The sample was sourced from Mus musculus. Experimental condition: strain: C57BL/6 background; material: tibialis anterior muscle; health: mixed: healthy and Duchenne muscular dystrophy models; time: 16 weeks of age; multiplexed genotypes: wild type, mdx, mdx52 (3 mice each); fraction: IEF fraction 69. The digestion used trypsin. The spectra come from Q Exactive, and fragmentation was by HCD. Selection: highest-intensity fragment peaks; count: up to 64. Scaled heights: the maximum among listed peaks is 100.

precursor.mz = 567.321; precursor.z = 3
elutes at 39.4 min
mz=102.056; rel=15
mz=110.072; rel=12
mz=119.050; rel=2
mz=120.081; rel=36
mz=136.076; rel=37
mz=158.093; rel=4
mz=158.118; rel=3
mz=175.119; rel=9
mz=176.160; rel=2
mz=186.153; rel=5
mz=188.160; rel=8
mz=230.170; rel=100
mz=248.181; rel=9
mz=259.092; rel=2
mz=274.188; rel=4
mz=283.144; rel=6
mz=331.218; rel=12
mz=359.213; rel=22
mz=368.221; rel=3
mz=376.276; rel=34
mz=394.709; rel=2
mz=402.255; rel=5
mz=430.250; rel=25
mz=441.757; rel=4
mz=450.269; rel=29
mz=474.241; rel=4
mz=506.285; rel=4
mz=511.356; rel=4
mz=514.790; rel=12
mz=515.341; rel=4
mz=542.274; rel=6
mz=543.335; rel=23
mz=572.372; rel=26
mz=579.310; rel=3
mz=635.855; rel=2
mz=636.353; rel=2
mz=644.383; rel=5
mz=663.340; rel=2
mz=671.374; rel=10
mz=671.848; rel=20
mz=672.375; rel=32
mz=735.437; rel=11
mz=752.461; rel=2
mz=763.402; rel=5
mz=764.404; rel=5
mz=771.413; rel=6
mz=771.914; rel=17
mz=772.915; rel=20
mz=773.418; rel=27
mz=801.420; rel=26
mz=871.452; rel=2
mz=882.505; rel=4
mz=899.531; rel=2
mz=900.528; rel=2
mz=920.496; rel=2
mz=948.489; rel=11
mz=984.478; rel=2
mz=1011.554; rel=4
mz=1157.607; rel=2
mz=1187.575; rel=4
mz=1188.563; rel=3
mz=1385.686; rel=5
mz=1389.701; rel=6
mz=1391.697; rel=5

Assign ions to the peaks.
376.276: y1 +K[TMT6plex], 752.461: y4 +YGR, 899.531: y5 +F, 450.269: y5^2, 514.790: y6^2 +E, 1157.607: y7 +E, 579.310: y7^2, 635.855: y8^2 +L, 671.374: y9^2 +A, 359.213: b1 +[TMT6plex]-E, 430.250: b2 +A, 543.335: b3 +L, 672.375: b4 +E, 801.420: b5 +E, 948.489: b6 +F, 572.372: y3-17, 735.437: y4-17, 368.221: y4-17^2, 882.505: y5-17, 441.757: y5-17^2, 1011.554: y6-17, 331.218: a1, 402.255: a2, 515.341: a3, 644.383: a4, 920.496: a6, 259.092: internal EE, 102.056: Imm-E, 120.081: Imm-F, 136.076: Imm-Y, 230.170: tag ion, 636.353: y8^2+i, 900.528: y5+i

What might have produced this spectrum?
[TMT6plex]-EALEEFYGRK[TMT6plex] [confident, 99%]

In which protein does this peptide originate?
Diphthine methyl ester synthase (Dph5, Q9CWQ0), residues 43 to 52.

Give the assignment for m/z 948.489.
The signal at m/z 948.489 is annotated b6: the first 6 residues (EALEEF), charge 1+.

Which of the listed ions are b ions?
b1, b2, b3, b4, b5 and b6.